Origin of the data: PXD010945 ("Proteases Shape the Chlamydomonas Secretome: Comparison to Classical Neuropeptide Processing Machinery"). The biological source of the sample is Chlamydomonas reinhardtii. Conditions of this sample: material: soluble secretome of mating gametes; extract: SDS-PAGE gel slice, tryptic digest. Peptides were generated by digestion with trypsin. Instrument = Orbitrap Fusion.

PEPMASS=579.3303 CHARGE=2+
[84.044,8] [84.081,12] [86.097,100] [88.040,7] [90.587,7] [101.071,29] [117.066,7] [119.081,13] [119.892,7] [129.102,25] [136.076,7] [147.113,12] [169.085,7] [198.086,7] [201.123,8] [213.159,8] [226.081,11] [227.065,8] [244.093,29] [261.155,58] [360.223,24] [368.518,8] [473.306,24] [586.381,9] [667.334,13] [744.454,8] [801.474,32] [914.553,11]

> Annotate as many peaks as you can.
147.113 = y1 +K, 261.155 = y2 +N, 360.223 = y3 +V, 473.306 = y4 +L, 586.381 = y5 +I, 744.454 = y7 +SA, 801.474 = y8 +G, 914.553 = y9 +L, 244.093 = b2 +QD, 129.102 = y1-H2O, 226.081 = b2-H2O, 227.065 = b2-NH3, 667.334 = b7-H2O, 101.071 = a1, 213.159 = int LV, 84.044 = imm. Q-NH3, 84.081 = imm. K-NH3, 86.097 = imm. L/I, 88.040 = imm. D

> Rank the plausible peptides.
QDLGSAILVNK
ID confidence: very high, 99%

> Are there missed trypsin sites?
The peptide contains none.

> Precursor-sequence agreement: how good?
Theory gives m/z 579.3299; the error is then +0.7 ppm.